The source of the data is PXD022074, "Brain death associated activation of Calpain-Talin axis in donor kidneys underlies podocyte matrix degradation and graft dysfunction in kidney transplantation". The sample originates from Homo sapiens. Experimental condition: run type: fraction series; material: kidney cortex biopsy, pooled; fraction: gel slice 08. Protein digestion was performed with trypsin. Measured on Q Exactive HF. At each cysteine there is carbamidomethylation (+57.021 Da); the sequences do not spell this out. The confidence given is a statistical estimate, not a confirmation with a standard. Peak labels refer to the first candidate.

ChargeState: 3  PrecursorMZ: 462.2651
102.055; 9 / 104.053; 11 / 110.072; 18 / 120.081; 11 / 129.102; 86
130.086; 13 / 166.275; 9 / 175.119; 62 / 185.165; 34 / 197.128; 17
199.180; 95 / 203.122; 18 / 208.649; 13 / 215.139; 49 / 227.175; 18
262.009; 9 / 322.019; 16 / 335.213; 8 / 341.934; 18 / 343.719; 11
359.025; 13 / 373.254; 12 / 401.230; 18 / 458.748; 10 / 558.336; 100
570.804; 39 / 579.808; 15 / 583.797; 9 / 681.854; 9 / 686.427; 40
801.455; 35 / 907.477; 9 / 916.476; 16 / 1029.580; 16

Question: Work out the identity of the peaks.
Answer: 102.055 = imm E | 175.119 = y(1) | 199.180 = a(2) | 227.175 = b(2) | 343.719 = y(6)++ | 373.254 = y(3) | 401.230 = y(7)++ | 458.748 = y(8)++ | 558.336 = y(5) | 570.804 = y(10)-H2O++ | 579.808 = y(10)++ | 686.427 = y(6) | 801.455 = y(7) | 916.476 = y(8) | 1029.580 = y(9)

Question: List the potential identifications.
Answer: IIELDDKGQVVR (secure)

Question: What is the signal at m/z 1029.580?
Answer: The peak at m/z 1029.580 is assigned to y(9), which represents the last 9 residues (LDDKGQVVR), charge 1+.

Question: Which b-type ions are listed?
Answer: b2.

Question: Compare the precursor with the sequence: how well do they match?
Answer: The deviation from the calculated m/z of 462.2647 is +0.9 ppm.

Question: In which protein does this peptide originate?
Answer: Gamma-butyrobetaine dioxygenase (BBOX1, O75936), residues 277 to 288.